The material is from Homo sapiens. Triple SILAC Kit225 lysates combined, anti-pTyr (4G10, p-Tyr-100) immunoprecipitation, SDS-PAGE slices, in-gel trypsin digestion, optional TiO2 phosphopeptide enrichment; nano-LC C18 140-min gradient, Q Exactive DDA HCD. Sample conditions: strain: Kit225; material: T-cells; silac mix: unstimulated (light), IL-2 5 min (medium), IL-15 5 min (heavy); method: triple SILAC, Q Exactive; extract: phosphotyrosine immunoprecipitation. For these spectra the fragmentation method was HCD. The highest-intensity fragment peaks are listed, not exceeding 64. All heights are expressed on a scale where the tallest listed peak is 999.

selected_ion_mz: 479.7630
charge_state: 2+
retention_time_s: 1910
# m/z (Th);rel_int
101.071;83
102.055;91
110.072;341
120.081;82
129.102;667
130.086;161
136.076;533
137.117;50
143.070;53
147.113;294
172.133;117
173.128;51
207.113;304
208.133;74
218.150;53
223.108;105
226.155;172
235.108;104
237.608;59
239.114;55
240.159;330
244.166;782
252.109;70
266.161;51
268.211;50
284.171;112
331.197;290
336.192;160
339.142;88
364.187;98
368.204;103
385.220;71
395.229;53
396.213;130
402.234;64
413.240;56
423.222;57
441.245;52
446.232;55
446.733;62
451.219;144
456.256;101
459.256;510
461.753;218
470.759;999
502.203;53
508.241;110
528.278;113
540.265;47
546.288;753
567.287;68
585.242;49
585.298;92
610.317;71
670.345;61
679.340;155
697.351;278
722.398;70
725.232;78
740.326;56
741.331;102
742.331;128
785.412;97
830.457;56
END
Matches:
- [+42.0106]-SLIGSGASPK	very high, 99%
Elemental formula: C41H71N11O15; Calculated mass: 957.5131 Da; Mass error: -1.7 ppm; Explained intensity: 52%; Measured neutral mass: 957.511 Da; Order not fixed by the main ion series: S1-G4
Peak annotations:
| m/z | ion |
|---|---|
| 102.055 | a1 |
| 129.102 | y1-H2O |
| 130.086 | y1-NH3 |
| 147.113 | y1 |
| 226.155 | y2-H2O |
| 244.166 | y2 |
| 331.197 | y3 |
| 395.229 | b4-H2O |
| 402.234 | y4 |
| 413.240 | b4 |
| 441.245 | y5-H2O |
| 459.256 | y5 |
| 470.759 | p-H2O 2+ |
| 528.278 | y6-H2O |
| 546.288 | y6 |
| 585.298 | y7-H2O |
| 610.317 | b7-H2O |
| 697.351 | b8-H2O |